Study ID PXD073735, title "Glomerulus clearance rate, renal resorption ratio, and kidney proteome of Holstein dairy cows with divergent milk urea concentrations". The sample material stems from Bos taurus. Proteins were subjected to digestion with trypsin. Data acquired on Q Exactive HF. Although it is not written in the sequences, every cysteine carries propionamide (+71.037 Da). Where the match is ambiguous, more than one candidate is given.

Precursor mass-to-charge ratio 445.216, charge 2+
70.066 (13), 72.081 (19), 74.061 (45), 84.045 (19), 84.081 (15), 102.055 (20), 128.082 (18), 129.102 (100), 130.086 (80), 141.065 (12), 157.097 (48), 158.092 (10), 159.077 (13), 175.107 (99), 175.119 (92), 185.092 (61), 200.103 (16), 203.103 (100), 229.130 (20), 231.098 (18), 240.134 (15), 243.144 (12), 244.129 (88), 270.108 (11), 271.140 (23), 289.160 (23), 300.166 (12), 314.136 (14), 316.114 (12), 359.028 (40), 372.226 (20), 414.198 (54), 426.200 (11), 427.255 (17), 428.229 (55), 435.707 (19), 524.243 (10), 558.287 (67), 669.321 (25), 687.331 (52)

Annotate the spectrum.
244.129 = y2; 372.226 = y3; 558.287 = y5; 687.331 = y6; 203.103 = b2; 669.321 = y6-H2O; 185.092 = b2-H2O; 314.136 = b3-H2O; 74.061 = a1; 175.107 = a2; 231.098 = internal-TE; 316.114 = internal-EGE; 70.066 = immonium P; 84.045 = immonium E-H2O; 84.081 = immonium K-NH3; 102.055 = immonium E

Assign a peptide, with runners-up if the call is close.
TTEGEKPQ - 0.99

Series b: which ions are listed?
b2.

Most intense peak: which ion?
What appears at m/z 203.103 is b2, namely the first 2 residues (TT), charge 1+.